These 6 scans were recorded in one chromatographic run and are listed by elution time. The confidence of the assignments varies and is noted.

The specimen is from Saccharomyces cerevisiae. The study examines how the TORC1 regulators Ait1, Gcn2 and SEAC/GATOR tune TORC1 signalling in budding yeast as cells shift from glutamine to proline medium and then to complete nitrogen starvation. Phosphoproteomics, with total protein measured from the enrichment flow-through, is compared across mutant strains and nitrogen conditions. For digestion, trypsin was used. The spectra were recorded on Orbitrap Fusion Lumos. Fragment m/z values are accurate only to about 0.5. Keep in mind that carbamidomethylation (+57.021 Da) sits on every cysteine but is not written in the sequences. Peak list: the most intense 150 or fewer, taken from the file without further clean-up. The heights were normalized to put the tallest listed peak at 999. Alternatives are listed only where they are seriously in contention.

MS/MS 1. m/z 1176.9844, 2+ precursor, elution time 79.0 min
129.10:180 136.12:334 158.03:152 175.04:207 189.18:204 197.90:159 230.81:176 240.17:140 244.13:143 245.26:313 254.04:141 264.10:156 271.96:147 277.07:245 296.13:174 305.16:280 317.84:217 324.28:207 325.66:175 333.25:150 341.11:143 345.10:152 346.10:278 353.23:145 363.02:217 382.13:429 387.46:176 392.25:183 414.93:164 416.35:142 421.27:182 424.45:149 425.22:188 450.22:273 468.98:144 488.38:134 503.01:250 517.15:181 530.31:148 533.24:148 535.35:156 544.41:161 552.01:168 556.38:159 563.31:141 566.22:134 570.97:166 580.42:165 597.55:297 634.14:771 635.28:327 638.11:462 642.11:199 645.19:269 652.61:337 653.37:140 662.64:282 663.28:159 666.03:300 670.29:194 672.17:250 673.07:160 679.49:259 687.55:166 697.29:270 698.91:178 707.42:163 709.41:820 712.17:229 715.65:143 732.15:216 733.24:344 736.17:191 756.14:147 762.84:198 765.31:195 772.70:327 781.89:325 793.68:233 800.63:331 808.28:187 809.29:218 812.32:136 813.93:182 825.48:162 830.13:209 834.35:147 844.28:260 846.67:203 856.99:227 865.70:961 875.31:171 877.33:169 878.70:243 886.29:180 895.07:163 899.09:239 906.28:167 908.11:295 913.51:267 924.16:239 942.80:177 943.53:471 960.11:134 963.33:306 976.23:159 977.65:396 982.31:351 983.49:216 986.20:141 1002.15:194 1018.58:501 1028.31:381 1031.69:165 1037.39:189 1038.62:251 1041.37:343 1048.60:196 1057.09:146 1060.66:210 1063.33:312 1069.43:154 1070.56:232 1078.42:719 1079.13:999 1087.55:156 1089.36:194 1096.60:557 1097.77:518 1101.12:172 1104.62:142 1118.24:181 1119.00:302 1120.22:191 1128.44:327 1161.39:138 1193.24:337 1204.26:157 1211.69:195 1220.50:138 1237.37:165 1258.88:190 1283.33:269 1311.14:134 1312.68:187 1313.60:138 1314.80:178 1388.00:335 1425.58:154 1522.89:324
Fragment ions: [(175.04, "y1 +R"), (363.02, "y3 +TS"), (638.11, "y6 +SST"), (709.41, "y7 +A"), (808.28, "y8 +V"), (982.31, "y10 +SS"), (1096.60, "y11 +N"), (1211.69, "y12 +D"), (1312.68, "y13 +T"), (1425.58, "y14 +I"), (1522.89, "y15 +P"), (963.33, "y18++ +VHS[Phospho]"), (663.28, "b6"), (830.13, "b7 +S[Phospho]"), (244.13, "y2-H2O"), (533.24, "y5-H2O"), (271.96, "b3-H3PO4"), (645.19, "b6-H2O"), (732.15, "b7-H3PO4"), (983.49, "y10 M+1"), (1313.60, "y13 M+1")]
Interpretation: S[Phospho]DSGVHS[Phospho]PITDNSSVASSTTSR selected as M+1
How sure: toss-up, 60%
Alternative assignments: S[Phospho]DS[Phospho]GVHSPITDNSSVASSTTSR selected as M+1 (long shot, 25%); SDS[Phospho]GVHS[Phospho]PITDNSSVASSTTSR selected as M+1 (long shot, 10%)
The doubt is over which residue is modified.

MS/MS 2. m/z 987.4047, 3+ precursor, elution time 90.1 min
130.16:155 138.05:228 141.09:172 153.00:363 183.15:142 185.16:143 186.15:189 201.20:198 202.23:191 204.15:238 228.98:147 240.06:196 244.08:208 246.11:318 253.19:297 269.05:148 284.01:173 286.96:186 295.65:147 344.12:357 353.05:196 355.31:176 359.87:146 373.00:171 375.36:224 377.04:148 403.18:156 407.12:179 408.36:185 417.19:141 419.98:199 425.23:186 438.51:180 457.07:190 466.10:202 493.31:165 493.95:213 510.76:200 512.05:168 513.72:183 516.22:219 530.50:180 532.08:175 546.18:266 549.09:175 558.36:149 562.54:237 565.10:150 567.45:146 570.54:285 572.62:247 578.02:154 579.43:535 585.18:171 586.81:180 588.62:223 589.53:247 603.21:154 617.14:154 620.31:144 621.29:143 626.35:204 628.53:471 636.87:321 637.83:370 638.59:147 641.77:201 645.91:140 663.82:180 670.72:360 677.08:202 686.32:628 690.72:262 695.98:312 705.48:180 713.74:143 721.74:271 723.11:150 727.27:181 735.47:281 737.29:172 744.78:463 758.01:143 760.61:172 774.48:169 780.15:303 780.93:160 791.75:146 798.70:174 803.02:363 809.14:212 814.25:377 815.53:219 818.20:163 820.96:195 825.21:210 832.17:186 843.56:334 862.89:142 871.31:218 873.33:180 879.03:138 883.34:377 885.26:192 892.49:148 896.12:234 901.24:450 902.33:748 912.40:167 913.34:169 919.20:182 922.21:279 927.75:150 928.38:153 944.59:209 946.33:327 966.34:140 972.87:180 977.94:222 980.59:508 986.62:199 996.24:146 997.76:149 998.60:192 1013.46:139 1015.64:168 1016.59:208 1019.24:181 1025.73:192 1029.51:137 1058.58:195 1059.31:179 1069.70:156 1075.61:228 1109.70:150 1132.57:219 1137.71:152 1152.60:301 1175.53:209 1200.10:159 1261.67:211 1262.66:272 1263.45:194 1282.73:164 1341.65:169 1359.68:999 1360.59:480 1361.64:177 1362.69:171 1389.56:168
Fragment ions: [(246.11, "y2 +AR"), (814.25, "y7"), (1359.68, "y12"), (843.56, "y15++ +VDI"), (1282.73, "y23++"), (871.31, "b7"), (549.09, "b5-H3PO4"), (637.83, "b12-H3PO4++"), (269.05, "a2"), (901.24, "y8 or y16++"), (1360.59, "y12 M+1")]
Interpretation: ES[Phospho]VHNHSDGDDVDIPMDDSPVNEEAR selected as M+1
How sure: likely, 75%
Alternative assignments: ESVHNHS[Phospho]DGDDVDIPMDDSPVNEEAR selected as M+1 (long shot, 20%)
The doubt is over which residue is modified.

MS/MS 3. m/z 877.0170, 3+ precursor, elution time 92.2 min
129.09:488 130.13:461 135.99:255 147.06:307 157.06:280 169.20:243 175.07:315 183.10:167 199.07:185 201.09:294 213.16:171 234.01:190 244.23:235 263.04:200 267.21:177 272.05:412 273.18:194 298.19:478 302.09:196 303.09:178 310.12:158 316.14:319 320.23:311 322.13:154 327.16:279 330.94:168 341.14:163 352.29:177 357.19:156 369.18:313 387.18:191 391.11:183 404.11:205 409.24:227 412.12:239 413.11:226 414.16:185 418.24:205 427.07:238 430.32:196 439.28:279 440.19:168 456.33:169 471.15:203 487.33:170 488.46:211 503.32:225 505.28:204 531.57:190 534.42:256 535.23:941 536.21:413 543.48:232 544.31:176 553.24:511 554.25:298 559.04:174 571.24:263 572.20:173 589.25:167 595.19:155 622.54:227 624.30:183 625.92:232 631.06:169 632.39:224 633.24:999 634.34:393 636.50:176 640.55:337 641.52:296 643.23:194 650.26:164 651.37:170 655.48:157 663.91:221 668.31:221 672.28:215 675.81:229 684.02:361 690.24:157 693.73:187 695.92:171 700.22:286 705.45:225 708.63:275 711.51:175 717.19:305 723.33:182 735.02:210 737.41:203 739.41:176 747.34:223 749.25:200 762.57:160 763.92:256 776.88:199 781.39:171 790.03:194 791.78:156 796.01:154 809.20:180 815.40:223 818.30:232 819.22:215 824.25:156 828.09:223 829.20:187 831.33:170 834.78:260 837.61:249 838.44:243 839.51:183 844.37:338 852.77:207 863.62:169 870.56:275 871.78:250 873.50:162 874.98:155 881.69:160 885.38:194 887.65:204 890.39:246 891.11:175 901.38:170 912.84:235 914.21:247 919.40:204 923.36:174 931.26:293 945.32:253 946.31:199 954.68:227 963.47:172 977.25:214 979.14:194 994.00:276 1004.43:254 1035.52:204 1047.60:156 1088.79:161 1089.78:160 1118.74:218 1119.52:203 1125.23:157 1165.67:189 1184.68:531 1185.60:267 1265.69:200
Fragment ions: [(147.06, "y1 +K"), (503.32, "y4 +EAR"), (632.39, "y5 +E"), (747.34, "y6 +D"), (818.30, "y7 +A"), (553.24, "y10++ +DTA"), (316.14, "b3 +EGE"), (762.57, "b12++"), (129.09, "y1-H2O"), (298.19, "b3-H2O"), (844.37, "parent-H3PO4+++")]
Interpretation: EGEVEPVDM[Oxidation]Y[Phospho]T[Phospho]PDTAADEEARK selected as M+1
How sure: toss-up, 45%
Alternative assignments: EGEVEPVDM[Oxidation]Y[Phospho]TPDT[Phospho]AADEEARK selected as M+1 (long shot, 25%); EGEVEPVDM[Oxidation]YT[Phospho]PDT[Phospho]AADEEARK selected as M+1 (long shot, 20%)
The doubt is over which residue is modified.

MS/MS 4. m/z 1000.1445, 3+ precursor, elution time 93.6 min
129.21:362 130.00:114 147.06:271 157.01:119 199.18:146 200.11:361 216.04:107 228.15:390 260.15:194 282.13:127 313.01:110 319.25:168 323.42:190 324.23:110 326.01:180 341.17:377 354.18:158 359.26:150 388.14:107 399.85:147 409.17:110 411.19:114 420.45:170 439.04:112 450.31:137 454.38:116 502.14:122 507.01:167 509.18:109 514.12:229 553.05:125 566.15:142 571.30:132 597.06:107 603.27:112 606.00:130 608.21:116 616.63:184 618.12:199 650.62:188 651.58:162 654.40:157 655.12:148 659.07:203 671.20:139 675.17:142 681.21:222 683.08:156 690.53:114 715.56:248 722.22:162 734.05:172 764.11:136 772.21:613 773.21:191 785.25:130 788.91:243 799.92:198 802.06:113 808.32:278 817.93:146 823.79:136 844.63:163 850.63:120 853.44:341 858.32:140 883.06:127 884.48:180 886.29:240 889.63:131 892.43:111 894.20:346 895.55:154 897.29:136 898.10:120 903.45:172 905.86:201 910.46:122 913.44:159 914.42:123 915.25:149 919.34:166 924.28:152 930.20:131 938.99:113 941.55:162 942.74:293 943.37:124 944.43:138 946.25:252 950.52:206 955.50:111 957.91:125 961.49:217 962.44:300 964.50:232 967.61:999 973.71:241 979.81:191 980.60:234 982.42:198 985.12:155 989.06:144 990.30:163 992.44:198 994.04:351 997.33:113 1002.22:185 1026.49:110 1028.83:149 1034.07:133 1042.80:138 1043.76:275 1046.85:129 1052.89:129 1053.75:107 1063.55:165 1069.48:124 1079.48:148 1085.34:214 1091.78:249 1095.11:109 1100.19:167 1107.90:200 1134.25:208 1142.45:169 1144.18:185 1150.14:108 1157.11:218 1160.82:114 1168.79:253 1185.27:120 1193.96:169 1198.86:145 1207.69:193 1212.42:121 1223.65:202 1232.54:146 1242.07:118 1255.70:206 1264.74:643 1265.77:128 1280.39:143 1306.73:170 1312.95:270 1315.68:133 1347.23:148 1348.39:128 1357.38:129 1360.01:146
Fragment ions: [(147.06, "y1 +K"), (260.15, "y2 +I"), (913.44, "y8"), (1026.49, "y9 +L"), (844.63, "y15++"), (228.15, "b2 +NL"), (341.17, "b3 +L"), (129.21, "y1-H2O"), (772.21, "b14-H3PO4++"), (894.20, "b16-H3PO4++"), (200.11, "a2"), (967.61, "parent-H3PO4+++")]
Interpretation: NLLS[Phospho]SSDSRRNSQDEDSLPNNTNLIK selected as M+1
How sure: long shot, 25%
Alternative assignments: NLLSS[Phospho]SDSRRNSQDEDSLPNNTNLIK selected as M+1 (long shot, 20%); NLLSSS[Phospho]DSRRNSQDEDSLPNNTNLIK selected as M+1 (long shot, 20%); NLLSSSDS[Phospho]RRNSQDEDSLPNNTNLIK selected as M+1 (long shot, 15%)
The doubt is over which residue is modified.

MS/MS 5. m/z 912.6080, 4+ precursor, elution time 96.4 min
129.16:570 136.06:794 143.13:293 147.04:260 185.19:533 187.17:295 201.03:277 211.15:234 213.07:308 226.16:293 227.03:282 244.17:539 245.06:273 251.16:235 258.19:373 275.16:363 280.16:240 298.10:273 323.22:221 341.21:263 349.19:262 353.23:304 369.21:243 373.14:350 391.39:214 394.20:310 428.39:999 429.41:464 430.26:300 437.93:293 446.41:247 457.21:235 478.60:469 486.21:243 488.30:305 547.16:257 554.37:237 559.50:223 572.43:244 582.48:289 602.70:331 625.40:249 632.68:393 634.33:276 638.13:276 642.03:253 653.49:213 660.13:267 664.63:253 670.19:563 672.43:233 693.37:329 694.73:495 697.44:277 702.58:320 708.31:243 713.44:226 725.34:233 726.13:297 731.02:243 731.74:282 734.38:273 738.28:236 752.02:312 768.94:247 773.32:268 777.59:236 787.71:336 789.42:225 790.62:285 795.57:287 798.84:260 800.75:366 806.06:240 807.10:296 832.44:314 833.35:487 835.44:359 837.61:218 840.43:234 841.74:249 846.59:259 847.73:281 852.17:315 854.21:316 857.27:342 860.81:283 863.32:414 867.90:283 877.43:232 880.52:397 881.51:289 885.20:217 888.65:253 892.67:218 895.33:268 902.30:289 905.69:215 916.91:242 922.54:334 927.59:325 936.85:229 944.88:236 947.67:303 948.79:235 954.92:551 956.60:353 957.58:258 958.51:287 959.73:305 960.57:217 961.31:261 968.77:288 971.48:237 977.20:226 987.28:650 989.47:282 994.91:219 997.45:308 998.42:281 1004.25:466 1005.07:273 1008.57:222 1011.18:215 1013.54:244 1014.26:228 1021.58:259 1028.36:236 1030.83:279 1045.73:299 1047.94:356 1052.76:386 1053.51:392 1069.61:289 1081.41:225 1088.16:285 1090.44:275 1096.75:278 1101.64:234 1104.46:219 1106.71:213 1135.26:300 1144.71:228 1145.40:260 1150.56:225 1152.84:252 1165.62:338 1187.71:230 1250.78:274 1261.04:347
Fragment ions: [(147.04, "y1 +K"), (488.30, "y4 +LNN"), (956.60, "y8"), (1053.51, "y17++"), (1145.40, "y19++ +SP"), (927.59, "y23+++"), (143.13, "b2 +AA"), (258.19, "b3 +D"), (457.21, "b5 +QA"), (129.16, "y1-H2O"), (1081.41, "b19++ or b20-H3PO4++"), (957.58, "y8 M+1")]
Interpretation: AADQADES[Phospho]S[Phospho]PLLSPSNS[Phospho]NHPS[Phospho]EHPQQDLNNK
How sure: long shot, 35%
Alternative assignments: AADQADESS[Phospho]PLLS[Phospho]PSNS[Phospho]NHPS[Phospho]EHPQQDLNNK (long shot, 15%); AADQADES[Phospho]S[Phospho]PLLSPS[Phospho]NSNHPS[Phospho]EHPQQDLNNK (long shot, 10%); AADQADESS[Phospho]PLLS[Phospho]PS[Phospho]NSNHPS[Phospho]EHPQQDLNNK (long shot, 5%)
The doubt is over which residue is modified.

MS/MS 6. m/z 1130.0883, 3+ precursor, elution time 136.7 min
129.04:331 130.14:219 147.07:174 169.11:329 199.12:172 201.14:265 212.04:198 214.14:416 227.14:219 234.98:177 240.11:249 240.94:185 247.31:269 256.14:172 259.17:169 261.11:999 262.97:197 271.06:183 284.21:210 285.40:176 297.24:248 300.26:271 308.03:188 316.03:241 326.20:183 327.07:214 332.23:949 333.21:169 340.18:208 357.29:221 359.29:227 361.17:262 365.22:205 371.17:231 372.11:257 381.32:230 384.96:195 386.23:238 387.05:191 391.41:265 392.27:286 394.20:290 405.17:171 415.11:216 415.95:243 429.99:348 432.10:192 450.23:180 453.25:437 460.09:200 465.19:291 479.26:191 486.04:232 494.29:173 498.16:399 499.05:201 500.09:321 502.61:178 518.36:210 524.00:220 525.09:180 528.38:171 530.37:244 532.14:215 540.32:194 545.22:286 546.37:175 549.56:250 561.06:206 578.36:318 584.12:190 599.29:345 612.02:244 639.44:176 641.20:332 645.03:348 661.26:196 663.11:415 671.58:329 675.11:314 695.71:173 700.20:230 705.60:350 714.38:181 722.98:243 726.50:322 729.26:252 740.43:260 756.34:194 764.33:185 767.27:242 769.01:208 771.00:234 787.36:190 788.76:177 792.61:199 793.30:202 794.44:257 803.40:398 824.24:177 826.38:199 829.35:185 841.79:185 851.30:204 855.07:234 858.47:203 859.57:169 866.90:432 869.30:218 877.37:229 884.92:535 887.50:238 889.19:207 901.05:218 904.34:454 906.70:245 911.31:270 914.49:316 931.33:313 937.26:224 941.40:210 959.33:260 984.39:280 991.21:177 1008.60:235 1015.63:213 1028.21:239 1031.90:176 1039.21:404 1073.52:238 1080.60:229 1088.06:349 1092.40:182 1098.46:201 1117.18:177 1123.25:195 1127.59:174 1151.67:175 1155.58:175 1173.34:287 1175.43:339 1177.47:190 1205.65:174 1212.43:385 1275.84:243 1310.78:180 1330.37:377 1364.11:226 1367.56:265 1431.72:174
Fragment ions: [(147.07, "y1 +K"), (261.11, "y3 +GG"), (332.23, "y4 +A"), (545.22, "y6 +NV"), (803.40, "y8 +EE"), (931.33, "y9 +Q"), (129.04, "y1-H2O"), (826.38, "b7-H3PO4"), (767.27, "y15++ or a6")]
Interpretation: FM[Oxidation]S[Phospho]AFDEAVYGS[Phospho]DEENDNGSDQEENVAGGK selected as M+1
How sure: long shot, 30%
Alternative assignments: FM[Oxidation]S[Phospho]AFDEAVYGSDEENDNGS[Phospho]DQEENVAGGK selected as M+1 (long shot, 20%); FM[Oxidation]SAFDEAVYGS[Phospho]DEENDNGS[Phospho]DQEENVAGGK selected as M+1 (long shot, 20%); FM[Oxidation]SAFDEAVY[Phospho]GSDEENDNGS[Phospho]DQEENVAGGK selected as M+1 (long shot, 10%)
The doubt is over which residue is modified.